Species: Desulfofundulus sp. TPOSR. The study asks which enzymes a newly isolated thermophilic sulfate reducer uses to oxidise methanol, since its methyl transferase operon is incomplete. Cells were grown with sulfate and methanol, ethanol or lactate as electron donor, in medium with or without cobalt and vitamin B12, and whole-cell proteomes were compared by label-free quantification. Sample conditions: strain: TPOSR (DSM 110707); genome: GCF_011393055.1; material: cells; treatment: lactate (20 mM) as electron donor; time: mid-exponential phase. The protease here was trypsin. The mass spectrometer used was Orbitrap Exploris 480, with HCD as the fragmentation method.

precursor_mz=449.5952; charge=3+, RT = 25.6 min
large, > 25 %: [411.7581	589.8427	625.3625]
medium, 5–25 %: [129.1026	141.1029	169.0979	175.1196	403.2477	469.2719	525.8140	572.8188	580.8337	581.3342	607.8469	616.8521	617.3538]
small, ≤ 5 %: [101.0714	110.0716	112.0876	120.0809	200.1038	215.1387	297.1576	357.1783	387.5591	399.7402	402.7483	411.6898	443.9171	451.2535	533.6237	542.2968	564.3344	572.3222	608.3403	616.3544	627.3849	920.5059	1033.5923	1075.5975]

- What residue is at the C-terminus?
  R, arginine.

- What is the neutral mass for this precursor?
  Evaluating 3 × (m/z − 1.00728) gives 1345.764 Da.

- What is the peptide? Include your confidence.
  - PAQLDQLLHRR | 99%

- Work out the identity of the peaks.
  101.0714 [immonium Q], 110.0716 [immonium H], 112.0876 [immonium R-NH3], 141.1029 [a2], 169.0979 [b2], 175.1196 [y1], 200.1038 [internal-AQ], 297.1576 [b3], 357.1783 [internal-QLD], 403.2477 [y6-NH3^2+], 411.7581 [y6^2+], 443.9171 [precursor-NH3^3+], 451.2535 [y3-NH3], 469.2719 [y7^2+], 525.8140 [y8^2+], 564.3344 [y4-NH3], 580.8337 [y9-H2O^2+], 581.3342 [y9-NH3^2+], 589.8427 [y9^2+], 616.3544 [y10-H2O^2+], 616.8521 [y10-NH3^2+], 617.3538 [y10-NH3^2+ isotope], 625.3625 [y10^2+], 920.5059 [y7-NH3], 1033.5923 [y8-NH3]